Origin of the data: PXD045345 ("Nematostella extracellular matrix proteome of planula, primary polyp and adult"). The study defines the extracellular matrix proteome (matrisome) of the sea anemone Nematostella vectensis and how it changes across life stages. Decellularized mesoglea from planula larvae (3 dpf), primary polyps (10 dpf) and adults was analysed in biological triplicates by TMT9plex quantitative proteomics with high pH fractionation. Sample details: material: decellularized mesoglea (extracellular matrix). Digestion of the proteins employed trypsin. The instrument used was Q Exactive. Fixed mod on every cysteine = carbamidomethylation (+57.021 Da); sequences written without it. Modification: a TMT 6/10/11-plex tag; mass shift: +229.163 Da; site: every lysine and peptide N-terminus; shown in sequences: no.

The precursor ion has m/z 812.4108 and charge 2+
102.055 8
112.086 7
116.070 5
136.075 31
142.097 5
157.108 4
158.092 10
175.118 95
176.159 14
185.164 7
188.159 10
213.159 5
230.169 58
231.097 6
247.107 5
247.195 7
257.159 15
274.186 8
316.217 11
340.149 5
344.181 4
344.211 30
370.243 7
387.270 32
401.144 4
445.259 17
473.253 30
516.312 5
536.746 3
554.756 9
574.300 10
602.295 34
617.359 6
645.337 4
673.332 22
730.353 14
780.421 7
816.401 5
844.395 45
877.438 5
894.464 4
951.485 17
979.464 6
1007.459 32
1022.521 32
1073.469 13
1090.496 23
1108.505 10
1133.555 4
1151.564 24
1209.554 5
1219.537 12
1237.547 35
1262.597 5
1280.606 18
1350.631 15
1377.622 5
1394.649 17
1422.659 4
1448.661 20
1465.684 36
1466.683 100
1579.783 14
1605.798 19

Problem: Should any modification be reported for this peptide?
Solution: No, none.

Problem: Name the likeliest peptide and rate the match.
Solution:
1. NEEAGNYTELVR 99%

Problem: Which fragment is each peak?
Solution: 102.06 -> immonium E, 112.09 -> immonium R-NH3, 136.08 -> immonium Y, 157.11 -> y1-H2O, 158.09 -> y1-NH3, 175.12 -> y1, 185.16 -> int. LV-CO, 213.16 -> int. LV, 230.17 -> whole tag, 231.10 -> int. TE, 257.16 -> y2-NH3, 274.19 -> y2, 316.22 -> a1, 344.18 -> int. TEL, 344.21 -> b1, 370.24 -> y3-NH3, 387.27 -> y3, 445.26 -> a2, 473.25 -> b2, 516.31 -> y4, 574.30 -> a3, 602.30 -> b3, 617.36 -> y5, 645.34 -> a4, 673.33 -> b4, 730.35 -> b5, 780.42 -> y6, 816.40 -> a6, 844.40 -> b6, 877.44 -> y7-NH3, 894.46 -> y7, 951.49 -> y8, 979.46 -> a7, 1007.46 -> b7, 1022.52 -> y9, 1090.50 -> b8-H2O, 1108.51 -> b8, 1133.56 -> y10-H2O, 1151.56 -> y10, 1209.55 -> a9, 1219.54 -> b9-H2O, 1237.55 -> b9, 1262.60 -> y11-H2O, 1280.61 -> y11, 1350.63 -> b10

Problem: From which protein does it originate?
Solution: 2-hydroxyacyl-CoA lyase 2 (NEMVEDRAFT_v1g168076, A7S9N4), residues 60 to 71.